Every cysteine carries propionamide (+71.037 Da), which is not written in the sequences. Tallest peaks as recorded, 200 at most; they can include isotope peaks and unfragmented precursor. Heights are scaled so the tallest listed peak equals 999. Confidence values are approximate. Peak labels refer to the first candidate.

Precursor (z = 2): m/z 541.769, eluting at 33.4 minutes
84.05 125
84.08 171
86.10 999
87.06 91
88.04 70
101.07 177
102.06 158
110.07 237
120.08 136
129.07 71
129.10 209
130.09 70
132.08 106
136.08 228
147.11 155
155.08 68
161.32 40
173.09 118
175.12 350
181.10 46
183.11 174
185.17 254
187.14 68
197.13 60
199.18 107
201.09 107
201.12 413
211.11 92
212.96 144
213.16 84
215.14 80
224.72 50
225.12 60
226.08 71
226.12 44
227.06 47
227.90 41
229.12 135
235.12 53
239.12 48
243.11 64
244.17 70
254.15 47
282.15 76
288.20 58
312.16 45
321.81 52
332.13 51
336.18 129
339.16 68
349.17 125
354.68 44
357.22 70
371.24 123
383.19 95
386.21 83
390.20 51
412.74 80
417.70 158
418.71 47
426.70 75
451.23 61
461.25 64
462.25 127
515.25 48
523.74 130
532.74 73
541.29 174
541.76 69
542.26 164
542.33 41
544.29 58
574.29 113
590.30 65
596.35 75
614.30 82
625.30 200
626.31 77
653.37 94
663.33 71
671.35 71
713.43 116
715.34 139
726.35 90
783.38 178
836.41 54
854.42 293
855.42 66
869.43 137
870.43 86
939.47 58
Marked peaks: y1 at 175.12; y2 at 349.17; y3 at 462.25; y4 at 625.30; y5 at 726.35; y6 at 783.38; y7 at 854.42; b2 at 229.12; y2-NH3 at 332.13; y5-H2O(2+) at 354.68; y6-H2O(2+) at 383.19; y7-H2O at 836.41; y7-H2O(2+) at 418.71; b2-H2O at 211.11; b3-H2O at 282.15; b4-H2O at 339.16; a1 at 102.06; a2 at 201.12; immonium E-H2O at 84.05; immonium L/I at 86.10; immonium Y at 136.08; y4 isotope at 626.31; y7 isotope at 855.42
Peptide: EVAGTYLCR - secure
Molecular formula: C46H75N13O15S
Monoisotopic mass: 1081.5226 Da
Matched intensity: 39%
Cleavages seen: 7 of 8
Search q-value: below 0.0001
Observed mass: 1081.523 Da
Order not fixed by the main ion series: E1-V2

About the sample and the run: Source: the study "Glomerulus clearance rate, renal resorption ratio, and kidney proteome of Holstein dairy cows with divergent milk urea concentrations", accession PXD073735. The sample derives from Bos taurus. The sample: strain: German Holstein; material: kidney cortex and medulla; medium: total mixed ration, 15% crude protein. Digested with trypsin. Analysis was carried out on Q Exactive HF.